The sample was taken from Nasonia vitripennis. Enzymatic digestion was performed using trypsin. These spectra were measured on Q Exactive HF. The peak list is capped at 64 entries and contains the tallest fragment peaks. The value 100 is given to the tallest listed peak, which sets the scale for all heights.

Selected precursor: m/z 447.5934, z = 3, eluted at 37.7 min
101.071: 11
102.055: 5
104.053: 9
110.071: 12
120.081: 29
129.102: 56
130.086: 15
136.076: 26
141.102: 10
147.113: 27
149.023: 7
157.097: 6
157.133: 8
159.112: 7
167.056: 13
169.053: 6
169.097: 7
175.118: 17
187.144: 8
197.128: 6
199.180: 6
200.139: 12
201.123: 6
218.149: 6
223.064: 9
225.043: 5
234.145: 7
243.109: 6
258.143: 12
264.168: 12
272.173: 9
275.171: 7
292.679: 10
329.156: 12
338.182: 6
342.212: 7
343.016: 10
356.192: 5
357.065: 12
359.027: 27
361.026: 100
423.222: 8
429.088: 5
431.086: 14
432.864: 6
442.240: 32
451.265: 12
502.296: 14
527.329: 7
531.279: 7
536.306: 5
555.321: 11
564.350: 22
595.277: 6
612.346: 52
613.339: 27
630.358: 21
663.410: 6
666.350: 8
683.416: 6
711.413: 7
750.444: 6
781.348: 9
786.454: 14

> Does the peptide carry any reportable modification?
No, none.

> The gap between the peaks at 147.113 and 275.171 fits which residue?
The spacing comes out at 128.058. That corresponds to glutamine (Q), residue mass 128.059.

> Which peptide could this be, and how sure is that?
- GRDLIGVQNLQK 99%

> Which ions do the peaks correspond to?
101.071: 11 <imm(Q)>
102.055: 5 <n/a>
104.053: 9 <n/a>
110.071: 12 <n/a>
120.081: 29 <n/a>
129.102: 56 <y1-H2O+>
130.086: 15 <y1-NH3+>
136.076: 26 <n/a>
141.102: 10 <n/a>
147.113: 27 <y1+>
149.023: 7 <n/a>
157.097: 6 <n/a>
157.133: 8 <n/a>
159.112: 7 <n/a>
167.056: 13 <n/a>
169.053: 6 <n/a>
169.097: 7 <n/a>
175.118: 17 <n/a>
187.144: 8 <n/a>
197.128: 6 <n/a>
199.180: 6 <n/a>
200.139: 12 <n/a>
201.123: 6 <n/a>
218.149: 6 <n/a>
223.064: 9 <n/a>
225.043: 5 <n/a>
234.145: 7 <n/a>
243.109: 6 <n/a>
258.143: 12 <y2-NH3+>
264.168: 12 <n/a>
272.173: 9 <n/a>
275.171: 7 <y2+>
292.679: 10 <n/a>
329.156: 12 <b3+>
338.182: 6 <n/a>
342.212: 7 <n/a>
343.016: 10 <n/a>
356.192: 5 <int QNL>
357.065: 12 <n/a>
359.027: 27 <n/a>
361.026: 100 <n/a>
423.222: 8 <n/a>
429.088: 5 <n/a>
431.086: 14 <n/a>
432.864: 6 <n/a>
442.240: 32 <b4+>
451.265: 12 <n/a>
502.296: 14 <y4+>
527.329: 7 <a5+>
531.279: 7 <n/a>
536.306: 5 <n/a>
555.321: 11 <b5+>
564.350: 22 <n/a>
595.277: 6 <n/a>
612.346: 52 <b6+>
613.339: 27 <n/a>
630.358: 21 <y5+>
663.410: 6 <n/a>
666.350: 8 <n/a>
683.416: 6 <a7+>
711.413: 7 <b7+>
750.444: 6 <n/a>
781.348: 9 <n/a>
786.454: 14 <y7+>